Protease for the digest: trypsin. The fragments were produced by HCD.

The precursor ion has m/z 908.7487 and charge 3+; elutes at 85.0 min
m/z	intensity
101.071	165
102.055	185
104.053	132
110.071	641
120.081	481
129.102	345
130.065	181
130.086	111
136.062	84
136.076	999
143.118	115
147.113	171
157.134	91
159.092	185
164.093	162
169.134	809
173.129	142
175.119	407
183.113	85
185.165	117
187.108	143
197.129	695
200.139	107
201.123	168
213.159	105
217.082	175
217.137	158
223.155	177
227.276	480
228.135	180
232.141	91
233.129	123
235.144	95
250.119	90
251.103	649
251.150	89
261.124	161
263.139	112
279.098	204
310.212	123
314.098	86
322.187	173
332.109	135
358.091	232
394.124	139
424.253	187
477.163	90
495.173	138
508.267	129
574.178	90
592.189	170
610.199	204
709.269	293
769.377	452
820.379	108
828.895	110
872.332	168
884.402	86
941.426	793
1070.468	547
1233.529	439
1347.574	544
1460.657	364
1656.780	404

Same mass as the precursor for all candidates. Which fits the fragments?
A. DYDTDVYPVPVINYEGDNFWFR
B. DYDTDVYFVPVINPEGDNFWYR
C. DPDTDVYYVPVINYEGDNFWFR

A, DYDTDVYPVPVINYEGDNFWFR. How many b and y ions does each candidate match? 18 for A, 7 for B and 12 for C.

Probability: 0.99
Ion assignments:
mz,ion
102.055,imm E
120.081,imm F
136.076,imm Y
159.092,imm W
169.134,internal PV-CO
175.119,y1
185.165,internal VI-CO
197.129,internal PV
200.139,internal IN-CO
213.159,internal VI
217.082,internal DT
228.135,internal IN
233.129,internal YP-CO
235.144,internal VY-CO
251.103,a2
261.124,internal YP
263.139,internal VY
279.098,b2
310.212,internal PVI
314.098,internal DTD-H2O
322.187,y2
332.109,internal DTD
394.124,b3
424.253,internal PVIN
477.163,b4-H2O
495.173,b4
508.267,y3
592.189,b5-H2O
610.199,b5
709.269,b6
769.377,y5
820.379,y13-NH3(2+)
828.895,y13(2+)
872.332,b7
884.402,y6
941.426,y7
1070.468,y8
1233.529,y9
1347.574,y10
1460.657,y11
1656.780,y13